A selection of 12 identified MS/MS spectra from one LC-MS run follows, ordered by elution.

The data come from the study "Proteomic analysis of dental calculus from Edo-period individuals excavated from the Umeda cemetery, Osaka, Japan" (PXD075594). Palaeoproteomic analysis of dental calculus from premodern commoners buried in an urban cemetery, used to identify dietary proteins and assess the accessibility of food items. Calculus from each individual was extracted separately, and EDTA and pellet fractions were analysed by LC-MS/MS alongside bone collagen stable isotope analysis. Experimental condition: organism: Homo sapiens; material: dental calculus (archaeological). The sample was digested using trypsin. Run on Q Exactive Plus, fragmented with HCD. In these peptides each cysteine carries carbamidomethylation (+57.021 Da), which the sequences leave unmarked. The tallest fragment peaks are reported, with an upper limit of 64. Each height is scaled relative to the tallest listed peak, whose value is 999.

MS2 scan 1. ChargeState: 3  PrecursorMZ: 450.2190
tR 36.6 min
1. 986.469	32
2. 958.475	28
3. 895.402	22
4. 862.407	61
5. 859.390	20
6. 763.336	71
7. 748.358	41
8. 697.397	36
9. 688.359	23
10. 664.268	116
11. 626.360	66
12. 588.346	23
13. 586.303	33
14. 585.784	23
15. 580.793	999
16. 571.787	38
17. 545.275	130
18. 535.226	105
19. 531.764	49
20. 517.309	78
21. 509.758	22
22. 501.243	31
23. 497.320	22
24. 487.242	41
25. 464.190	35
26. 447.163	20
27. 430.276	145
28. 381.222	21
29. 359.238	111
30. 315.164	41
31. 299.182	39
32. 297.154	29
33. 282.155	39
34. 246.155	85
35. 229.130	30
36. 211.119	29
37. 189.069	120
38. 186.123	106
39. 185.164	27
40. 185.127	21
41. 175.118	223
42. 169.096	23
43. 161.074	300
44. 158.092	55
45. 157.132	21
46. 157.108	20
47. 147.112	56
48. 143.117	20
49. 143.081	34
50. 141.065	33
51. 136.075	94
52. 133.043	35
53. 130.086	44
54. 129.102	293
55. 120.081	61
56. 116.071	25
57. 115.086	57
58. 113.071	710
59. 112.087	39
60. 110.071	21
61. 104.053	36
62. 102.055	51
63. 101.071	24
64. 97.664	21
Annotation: 102.055 (E immonium), 104.053 (M immonium), 112.087 (R-NH3 immonium), 115.086 (internal-AA-CO), 133.043 (C(cam) immonium), 143.081 (internal-AA), 157.108 (y1-H2O), 158.092 (y1-NH3), 161.074 (a2), 175.118 (y1), 189.069 (b2), 299.182 (internal-AAR), 447.163 (y3-NH3), 464.190 (y3), 487.242 (b5), 501.243 (y8-NH3++), 509.758 (y8++), 535.226 (y4), 545.275 (y9++), 571.787 (y10-H2O++), 580.793 (y10++), 664.268 (y5), 763.336 (y6), 862.407 (y7)
Interpretation: GMAARVVEACER (confidence 99%)
Modified residues: only the fixed ones

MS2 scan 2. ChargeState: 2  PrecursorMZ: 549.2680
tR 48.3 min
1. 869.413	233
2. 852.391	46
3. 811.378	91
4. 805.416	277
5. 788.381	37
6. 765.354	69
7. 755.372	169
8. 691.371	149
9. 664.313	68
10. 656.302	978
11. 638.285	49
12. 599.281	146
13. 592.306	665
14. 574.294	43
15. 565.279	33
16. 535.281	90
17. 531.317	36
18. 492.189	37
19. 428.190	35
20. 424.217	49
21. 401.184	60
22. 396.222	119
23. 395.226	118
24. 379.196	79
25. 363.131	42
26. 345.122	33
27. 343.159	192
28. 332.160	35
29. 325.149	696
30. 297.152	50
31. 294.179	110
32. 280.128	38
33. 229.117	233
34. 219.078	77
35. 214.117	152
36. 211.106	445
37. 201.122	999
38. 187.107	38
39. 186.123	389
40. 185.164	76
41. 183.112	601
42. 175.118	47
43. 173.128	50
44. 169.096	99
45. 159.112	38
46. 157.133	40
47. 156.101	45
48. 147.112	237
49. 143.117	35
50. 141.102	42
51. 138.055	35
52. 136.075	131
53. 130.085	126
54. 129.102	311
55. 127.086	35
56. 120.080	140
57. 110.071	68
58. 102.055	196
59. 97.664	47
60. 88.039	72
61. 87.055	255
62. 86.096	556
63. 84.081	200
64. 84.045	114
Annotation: 84.045 (E-H2O immonium), 84.081 (K-NH3 immonium), 87.055 (N immonium), 102.055 (a1), 120.080 (F immonium), 129.102 (y1-H2O), 130.085 (y1-NH3), 147.112 (y1), 186.123 (internal-VN-CO), 201.122 (a2), 211.106 (b2-H2O), 214.117 (internal-VN), 229.117 (b2), 294.179 (y2), 325.149 (b3-H2O), 343.159 (b3), 363.131 (internal-GGM[+15.9949]T), 395.226 (y3), 424.217 (b4-H2O), 535.281 (y5-CH4SO), 592.306 (y6-CH4SO), 599.281 (y5), 656.302 (y6), 691.371 (y7-CH4SO), 755.372 (y7), 805.416 (y8-CH4SO), 852.391 (y8-NH3), 869.413 (y8)
Interpretation: EVNVGGM[+15.9949]TFK (confidence 99%)
Modified residues: oxidation on M7

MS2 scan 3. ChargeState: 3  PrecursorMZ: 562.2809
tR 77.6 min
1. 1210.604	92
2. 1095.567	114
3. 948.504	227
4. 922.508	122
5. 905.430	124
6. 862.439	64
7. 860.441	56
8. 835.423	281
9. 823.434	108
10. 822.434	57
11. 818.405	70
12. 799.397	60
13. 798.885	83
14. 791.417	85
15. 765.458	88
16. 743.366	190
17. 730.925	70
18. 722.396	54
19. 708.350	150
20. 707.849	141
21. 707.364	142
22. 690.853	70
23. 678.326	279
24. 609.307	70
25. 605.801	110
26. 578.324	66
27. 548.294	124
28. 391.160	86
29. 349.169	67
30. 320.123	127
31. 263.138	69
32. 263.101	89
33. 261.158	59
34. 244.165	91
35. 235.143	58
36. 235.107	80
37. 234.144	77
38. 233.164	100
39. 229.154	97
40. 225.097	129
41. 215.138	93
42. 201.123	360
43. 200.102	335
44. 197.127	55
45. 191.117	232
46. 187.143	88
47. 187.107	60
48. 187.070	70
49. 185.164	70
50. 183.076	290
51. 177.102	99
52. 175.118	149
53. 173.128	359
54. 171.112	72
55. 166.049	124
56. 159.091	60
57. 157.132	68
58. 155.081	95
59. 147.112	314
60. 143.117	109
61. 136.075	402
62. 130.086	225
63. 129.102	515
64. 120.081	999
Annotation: 120.081 (F immonium), 129.102 (y1-H2O), 130.086 (y1-NH3), 147.112 (y1), 183.076 (b2-NH3), 200.102 (b2), 233.164 (internal-FL-CO), 234.144 (y2), 235.107 (internal-FD-CO), 261.158 (internal-FL), 263.101 (internal-FD), 320.123 (internal-GFD), 391.160 (internal-AGFD), 548.294 (y9++), 578.324 (y5), 605.801 (y10++), 707.364 (y6), 707.849 (y12++), 708.350 (y12++ isotope), 743.366 (y13++), 798.885 (y14-NH3++), 818.405 (y7-NH3), 835.423 (y7), 948.504 (y8), 1095.567 (y9), 1210.604 (y10)
Interpretation: AQAGFDFLQERTSSK (confidence 99%)
Modified residues: none

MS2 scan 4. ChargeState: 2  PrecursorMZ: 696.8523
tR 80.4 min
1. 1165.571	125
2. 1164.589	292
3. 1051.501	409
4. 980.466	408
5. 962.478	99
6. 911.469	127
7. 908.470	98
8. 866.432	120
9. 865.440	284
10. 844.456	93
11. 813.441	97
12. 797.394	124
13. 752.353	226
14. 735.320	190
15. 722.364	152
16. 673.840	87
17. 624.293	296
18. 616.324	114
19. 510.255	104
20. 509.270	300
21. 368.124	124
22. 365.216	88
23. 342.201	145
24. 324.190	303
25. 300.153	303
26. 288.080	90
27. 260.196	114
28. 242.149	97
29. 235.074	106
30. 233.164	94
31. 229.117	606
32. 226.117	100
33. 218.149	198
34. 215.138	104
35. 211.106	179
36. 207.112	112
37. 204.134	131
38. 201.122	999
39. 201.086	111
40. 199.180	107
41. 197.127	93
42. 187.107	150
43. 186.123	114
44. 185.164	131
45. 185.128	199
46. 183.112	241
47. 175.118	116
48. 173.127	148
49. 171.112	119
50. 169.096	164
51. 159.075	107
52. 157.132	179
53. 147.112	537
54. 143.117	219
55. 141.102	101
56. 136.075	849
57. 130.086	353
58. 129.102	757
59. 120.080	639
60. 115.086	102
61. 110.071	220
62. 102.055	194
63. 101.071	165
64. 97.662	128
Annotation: 101.071 (Q immonium), 102.055 (a1), 120.080 (F immonium), 129.102 (y1-H2O), 130.086 (y1-NH3), 147.112 (y1), 157.132 (internal-LA-CO), 185.128 (internal-LA), 201.122 (a2), 211.106 (b2-H2O), 218.149 (y2), 229.117 (b2), 242.149 (internal-IQ), 300.153 (internal-LAD), 324.190 (b3-H2O), 342.201 (b3), 365.216 (y3), 509.270 (y5), 510.255 (b5-H2O), 624.293 (y6), 752.353 (y7), 865.440 (y8), 980.466 (y9), 1051.501 (y10), 1164.589 (y11)
Interpretation: EVLADIQDGSFAK (confidence 99%)
Modified residues: none

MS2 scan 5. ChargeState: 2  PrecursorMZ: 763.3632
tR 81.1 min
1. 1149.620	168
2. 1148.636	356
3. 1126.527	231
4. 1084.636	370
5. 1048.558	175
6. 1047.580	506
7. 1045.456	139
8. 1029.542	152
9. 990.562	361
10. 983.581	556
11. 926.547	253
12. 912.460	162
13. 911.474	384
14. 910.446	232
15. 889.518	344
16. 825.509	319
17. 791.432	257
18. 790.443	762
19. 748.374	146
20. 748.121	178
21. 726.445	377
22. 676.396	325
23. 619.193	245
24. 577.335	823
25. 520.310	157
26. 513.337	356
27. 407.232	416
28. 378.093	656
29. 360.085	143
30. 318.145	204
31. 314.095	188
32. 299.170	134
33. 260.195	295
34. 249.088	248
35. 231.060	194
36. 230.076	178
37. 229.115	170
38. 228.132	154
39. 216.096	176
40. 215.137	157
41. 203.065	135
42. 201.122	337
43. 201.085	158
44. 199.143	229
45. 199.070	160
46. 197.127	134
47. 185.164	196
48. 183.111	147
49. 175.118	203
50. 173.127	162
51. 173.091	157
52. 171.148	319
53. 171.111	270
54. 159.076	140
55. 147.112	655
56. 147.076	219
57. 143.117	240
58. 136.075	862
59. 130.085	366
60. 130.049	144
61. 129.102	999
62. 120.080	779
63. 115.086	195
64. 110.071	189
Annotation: 129.102 (y1-H2O), 130.085 (y1-NH3), 147.112 (y1), 203.065 (a2), 231.060 (b2), 260.195 (y2), 314.095 (b3-CH4SO), 318.145 (internal-GLM[+15.9949]), 360.085 (b3-H2O), 378.093 (b3), 407.232 (y3), 513.337 (y5-CH4SO), 520.310 (y4), 577.335 (y5), 619.193 (b6-H2O), 676.396 (y6), 726.445 (y7-CH4SO), 790.443 (y7), 825.509 (y8-CH4SO), 889.518 (y8), 983.581 (y10-CH4SO), 990.562 (y9), 1047.580 (y10), 1084.636 (y11-CH4SO), 1148.636 (y11)
Interpretation: DDM[+15.9949]TGTVNVGLM[+15.9949]LK (confidence 99%)
Modified residues: oxidation on M3 and oxidation on M12

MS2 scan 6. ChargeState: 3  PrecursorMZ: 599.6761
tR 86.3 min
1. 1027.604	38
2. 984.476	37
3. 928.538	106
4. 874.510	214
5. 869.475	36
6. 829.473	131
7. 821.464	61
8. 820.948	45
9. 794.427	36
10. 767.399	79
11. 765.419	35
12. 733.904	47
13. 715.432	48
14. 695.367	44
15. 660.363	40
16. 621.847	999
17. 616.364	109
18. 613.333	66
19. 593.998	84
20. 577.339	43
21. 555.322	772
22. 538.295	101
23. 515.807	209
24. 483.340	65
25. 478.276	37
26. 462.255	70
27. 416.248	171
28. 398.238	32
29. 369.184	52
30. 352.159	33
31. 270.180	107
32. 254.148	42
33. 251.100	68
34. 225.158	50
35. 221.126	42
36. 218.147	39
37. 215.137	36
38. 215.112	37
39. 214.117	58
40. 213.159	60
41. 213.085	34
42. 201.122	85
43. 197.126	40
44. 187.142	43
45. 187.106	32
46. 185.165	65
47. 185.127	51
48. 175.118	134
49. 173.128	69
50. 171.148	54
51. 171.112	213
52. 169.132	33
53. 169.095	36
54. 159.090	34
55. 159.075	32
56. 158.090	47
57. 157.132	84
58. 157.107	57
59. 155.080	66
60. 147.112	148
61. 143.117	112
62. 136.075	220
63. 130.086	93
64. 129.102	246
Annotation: 143.117 (internal-LG-CO), 157.107 (y1-H2O), 158.090 (y1-NH3), 171.112 (internal-LG), 173.128 (internal-TV-CO), 175.118 (y1), 201.122 (internal-TV), 213.085 (internal-DP), 215.112 (y2-NH3), 369.184 (internal-PDR), 462.255 (b8++), 478.276 (y4), 515.807 (y9++), 538.295 (b5-NH3), 555.322 (b5), 577.339 (y5), 593.998 (precursor-NH3+++), 613.333 (y11-NH3++), 621.847 (y11++), 733.904 (b13++), 767.399 (b7), 820.948 (y15++), 874.510 (y8)
Interpretation: RLGIDPDRPTVVFVGR (confidence 99%)
Modified residues: none

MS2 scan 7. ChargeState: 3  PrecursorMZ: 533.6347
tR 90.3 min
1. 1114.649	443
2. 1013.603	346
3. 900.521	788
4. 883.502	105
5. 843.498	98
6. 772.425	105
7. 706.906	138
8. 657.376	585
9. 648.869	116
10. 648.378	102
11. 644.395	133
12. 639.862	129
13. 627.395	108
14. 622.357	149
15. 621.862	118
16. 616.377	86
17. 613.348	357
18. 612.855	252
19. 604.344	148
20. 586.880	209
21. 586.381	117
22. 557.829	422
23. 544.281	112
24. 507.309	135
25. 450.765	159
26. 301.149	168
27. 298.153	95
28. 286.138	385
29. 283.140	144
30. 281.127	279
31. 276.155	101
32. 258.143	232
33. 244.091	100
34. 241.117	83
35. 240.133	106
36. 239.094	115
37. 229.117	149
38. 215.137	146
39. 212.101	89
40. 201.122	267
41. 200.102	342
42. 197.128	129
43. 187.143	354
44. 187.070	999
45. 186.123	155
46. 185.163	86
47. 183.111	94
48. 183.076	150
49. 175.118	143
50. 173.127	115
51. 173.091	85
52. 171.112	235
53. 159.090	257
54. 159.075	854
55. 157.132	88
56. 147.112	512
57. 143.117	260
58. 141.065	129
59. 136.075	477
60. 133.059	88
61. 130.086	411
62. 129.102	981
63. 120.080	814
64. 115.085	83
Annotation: 129.102 (y1-H2O), 130.086 (y1-NH3), 143.117 (internal-AV-CO), 147.112 (y1), 159.075 (a2), 171.112 (internal-AV), 187.070 (b2), 187.143 (internal-TI-CO), 197.128 (internal-TI-H2O), 200.102 (internal-AQ), 215.137 (internal-TI), 258.143 (a3), 276.155 (y2), 283.140 (internal-AQT-H2O), 286.138 (b3), 301.149 (internal-AQT), 450.765 (y8++), 507.309 (y9++), 557.829 (y10++), 612.855 (y11-H2O++), 613.348 (y11-NH3++), 616.377 (y5), 621.862 (y11++), 648.378 (y12-H2O++), 648.869 (y12-NH3++), 657.376 (y12++), 706.906 (y13++), 843.498 (y7), 883.502 (y8-NH3), 900.521 (y8), 1013.603 (y9), 1114.649 (y10)
Interpretation: DAVAQTIGNLRLAEK (confidence 99%)
Modified residues: none

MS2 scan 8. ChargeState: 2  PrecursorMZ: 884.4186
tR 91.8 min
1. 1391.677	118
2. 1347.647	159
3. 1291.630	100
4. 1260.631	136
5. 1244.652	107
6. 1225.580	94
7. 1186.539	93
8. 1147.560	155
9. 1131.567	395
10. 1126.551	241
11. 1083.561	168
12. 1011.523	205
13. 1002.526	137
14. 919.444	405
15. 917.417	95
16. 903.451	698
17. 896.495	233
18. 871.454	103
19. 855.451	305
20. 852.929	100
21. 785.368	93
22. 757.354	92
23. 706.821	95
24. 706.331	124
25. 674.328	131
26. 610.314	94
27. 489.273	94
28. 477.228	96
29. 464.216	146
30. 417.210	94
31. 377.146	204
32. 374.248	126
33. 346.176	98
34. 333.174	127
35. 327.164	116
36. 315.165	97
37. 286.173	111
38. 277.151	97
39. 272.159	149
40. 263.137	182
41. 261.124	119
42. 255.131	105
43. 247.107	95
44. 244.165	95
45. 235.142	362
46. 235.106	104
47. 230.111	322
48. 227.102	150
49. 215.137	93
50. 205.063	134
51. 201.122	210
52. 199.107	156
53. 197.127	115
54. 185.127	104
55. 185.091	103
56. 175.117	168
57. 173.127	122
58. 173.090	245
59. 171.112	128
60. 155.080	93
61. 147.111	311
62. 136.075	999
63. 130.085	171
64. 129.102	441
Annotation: 129.102 (y1-H2O), 130.085 (y1-NH3), 147.111 (y1), 155.080 (b2-H2O), 173.090 (b2), 230.111 (b3), 315.165 (y3-H2O), 327.164 (internal-PSAA), 333.174 (y3), 377.146 (b4), 464.216 (y4), 903.451 (y9), 1002.526 (y10), 1131.567 (y11), 1244.652 (y12), 1391.677 (y13)
Interpretation: TAGM[+15.9949]M[+15.9949]IEVPSAALMADK (confidence 99%)
Modified residues: oxidation on M4 and oxidation on M5

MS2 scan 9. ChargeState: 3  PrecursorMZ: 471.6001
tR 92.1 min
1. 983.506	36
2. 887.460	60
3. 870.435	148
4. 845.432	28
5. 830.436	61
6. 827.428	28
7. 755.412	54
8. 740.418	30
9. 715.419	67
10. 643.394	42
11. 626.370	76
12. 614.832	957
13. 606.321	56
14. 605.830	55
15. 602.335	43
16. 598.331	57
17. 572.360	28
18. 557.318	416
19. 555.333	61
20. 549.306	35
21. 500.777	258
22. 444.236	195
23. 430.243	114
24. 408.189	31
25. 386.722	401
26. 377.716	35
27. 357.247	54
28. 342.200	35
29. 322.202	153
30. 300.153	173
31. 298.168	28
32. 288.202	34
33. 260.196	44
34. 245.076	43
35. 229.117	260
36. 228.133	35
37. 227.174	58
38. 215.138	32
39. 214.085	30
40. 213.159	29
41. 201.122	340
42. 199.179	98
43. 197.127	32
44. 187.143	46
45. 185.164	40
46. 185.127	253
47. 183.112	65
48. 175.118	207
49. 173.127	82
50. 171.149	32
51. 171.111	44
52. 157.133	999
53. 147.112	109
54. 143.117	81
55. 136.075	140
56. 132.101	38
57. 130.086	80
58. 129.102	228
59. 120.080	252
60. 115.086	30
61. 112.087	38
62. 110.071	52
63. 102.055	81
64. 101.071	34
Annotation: 102.055 (E immonium), 112.087 (R-NH3 immonium), 157.133 (a2), 175.118 (y1), 185.127 (b2), 199.179 (internal-LI-CO), 201.122 (internal-ID-CO), 227.174 (internal-LI), 229.117 (internal-ID), 245.076 (internal-DE), 288.202 (y2), 300.153 (b3), 322.202 (y6++), 342.200 (internal-IDL), 377.716 (y7-H2O++), 386.722 (y7++), 444.236 (y8++), 500.777 (y9++), 555.333 (y5-NH3), 557.318 (y10++), 572.360 (y5), 605.830 (y11-H2O++), 606.321 (y11-NH3++), 614.832 (y11++), 626.370 (y6-NH3), 643.394 (y6), 755.412 (y7-NH3), 870.435 (y8-NH3), 887.460 (y8)
Interpretation: AIDLIDEAGARLR (confidence 99%)
Modified residues: none

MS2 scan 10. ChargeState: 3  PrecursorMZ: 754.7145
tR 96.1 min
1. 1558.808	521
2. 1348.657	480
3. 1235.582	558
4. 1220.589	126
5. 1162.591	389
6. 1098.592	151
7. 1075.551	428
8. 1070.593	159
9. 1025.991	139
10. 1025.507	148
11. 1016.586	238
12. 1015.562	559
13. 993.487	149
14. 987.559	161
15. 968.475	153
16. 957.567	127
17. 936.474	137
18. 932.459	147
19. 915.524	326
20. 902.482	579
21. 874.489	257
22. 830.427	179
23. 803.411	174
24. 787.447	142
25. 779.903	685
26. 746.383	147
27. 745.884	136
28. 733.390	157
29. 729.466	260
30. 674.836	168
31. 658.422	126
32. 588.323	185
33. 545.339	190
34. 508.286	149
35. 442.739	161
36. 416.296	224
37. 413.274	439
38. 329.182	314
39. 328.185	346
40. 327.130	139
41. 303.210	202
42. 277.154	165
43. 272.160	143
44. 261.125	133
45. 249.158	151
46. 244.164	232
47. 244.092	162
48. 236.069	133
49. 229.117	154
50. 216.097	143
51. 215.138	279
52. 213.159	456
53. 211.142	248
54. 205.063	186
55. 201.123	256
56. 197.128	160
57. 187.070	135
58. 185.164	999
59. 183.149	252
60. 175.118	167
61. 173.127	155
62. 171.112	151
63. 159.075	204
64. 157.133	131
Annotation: 159.075 (internal-DA-CO), 183.149 (internal-PI-CO), 185.164 (a2), 187.070 (internal-DA), 201.123 (internal-LD-CO), 205.063 (internal-GM[+15.9949]), 211.142 (internal-PI), 213.159 (b2), 229.117 (internal-LD), 244.092 (internal-DAG), 303.210 (y2), 328.185 (b3), 416.296 (y3), 545.339 (y4), 658.422 (y5), 674.836 (y11++), 779.903 (y13++), 830.427 (y14++), 915.524 (y8), 932.459 (y16++), 1075.551 (y9), 1235.582 (y10), 1348.657 (y11), 1558.808 (y13)
Interpretation: VLDAGM[+15.9949]TPILCCGEALEIRK (confidence 99%)
Modified residues: oxidation on M6

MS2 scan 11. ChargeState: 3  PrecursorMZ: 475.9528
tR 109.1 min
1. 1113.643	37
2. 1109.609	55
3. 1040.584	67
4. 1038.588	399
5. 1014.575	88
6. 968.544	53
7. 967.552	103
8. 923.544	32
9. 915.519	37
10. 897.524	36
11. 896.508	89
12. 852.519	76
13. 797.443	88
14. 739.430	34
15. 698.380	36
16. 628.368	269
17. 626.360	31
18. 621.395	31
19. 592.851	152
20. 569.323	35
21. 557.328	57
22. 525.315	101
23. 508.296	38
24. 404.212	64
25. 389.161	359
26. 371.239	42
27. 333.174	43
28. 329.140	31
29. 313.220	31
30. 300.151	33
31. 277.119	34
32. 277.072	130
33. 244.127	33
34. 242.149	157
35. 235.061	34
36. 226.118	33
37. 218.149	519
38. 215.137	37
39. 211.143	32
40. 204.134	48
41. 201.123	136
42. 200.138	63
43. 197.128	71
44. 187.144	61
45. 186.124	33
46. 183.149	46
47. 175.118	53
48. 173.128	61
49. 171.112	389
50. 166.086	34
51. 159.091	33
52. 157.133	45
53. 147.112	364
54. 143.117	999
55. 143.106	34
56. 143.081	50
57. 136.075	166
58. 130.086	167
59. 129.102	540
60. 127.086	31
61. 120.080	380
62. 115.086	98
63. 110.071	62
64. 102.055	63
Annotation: 102.055 (E immonium), 115.086 (internal-AA-CO), 129.102 (y1-H2O), 130.086 (y1-NH3), 143.081 (internal-AA), 143.117 (a2), 147.112 (y1), 171.112 (b2), 200.138 (y2-H2O), 201.123 (y2-NH3), 218.149 (y2), 242.149 (b3), 300.151 (internal-LAD), 333.174 (y3), 404.212 (y4), 557.328 (y10++), 592.851 (y11++), 628.368 (y12++), 915.519 (y8)
Interpretation: AVAAVVERLLADAK (confidence 99%)
Modified residues: none

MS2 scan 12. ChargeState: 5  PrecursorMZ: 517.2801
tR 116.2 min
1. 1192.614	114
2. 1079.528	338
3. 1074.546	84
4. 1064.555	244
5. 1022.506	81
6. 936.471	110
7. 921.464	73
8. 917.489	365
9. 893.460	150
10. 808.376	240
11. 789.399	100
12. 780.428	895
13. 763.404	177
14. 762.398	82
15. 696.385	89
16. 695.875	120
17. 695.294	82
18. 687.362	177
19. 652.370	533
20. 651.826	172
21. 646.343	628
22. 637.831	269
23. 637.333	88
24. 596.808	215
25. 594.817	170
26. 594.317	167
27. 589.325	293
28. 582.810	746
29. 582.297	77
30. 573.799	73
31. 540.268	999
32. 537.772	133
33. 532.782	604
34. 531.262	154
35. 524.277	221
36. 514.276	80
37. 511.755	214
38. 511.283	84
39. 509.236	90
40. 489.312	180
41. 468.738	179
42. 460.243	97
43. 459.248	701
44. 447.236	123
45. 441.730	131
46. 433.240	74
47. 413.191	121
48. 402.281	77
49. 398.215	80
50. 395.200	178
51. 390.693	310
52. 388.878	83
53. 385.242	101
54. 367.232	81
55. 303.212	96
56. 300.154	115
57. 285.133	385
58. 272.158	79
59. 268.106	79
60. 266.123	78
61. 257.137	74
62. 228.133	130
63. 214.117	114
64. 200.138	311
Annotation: 200.138 (internal-NI-CO), 214.117 (internal-VN), 228.133 (internal-NI), 257.137 (internal-FH-CO), 266.123 (internal-HQ), 272.158 (b2), 285.133 (internal-FH), 300.154 (internal-LEG), 303.212 (y2), 367.232 (b3-H2O), 385.242 (b3), 390.693 (b6++), 398.215 (b10+++), 402.281 (y3), 413.191 (internal-FHQ), 447.236 (b7++), 459.248 (y7++), 489.312 (y4), 511.755 (b8++), 514.276 (b4), 531.262 (b9-H2O++), 532.782 (y8++), 540.268 (b9++), 589.325 (y9++), 596.808 (b10++), 637.333 (b11-H2O++), 637.831 (b11-NH3++), 646.343 (b11++), 652.370 (y5), 687.362 (y11-NH3++), 695.875 (y11++), 763.404 (y6-NH3), 780.428 (y6), 893.460 (b7), 917.489 (y7), 1022.506 (b8), 1064.555 (y8), 1079.528 (b9), 1192.614 (b10)
Interpretation: [+42.0106]-TKLEEHLEGIVNIFHQYSVRK (confidence 98%)
Modified residues: acetylation on the N-terminus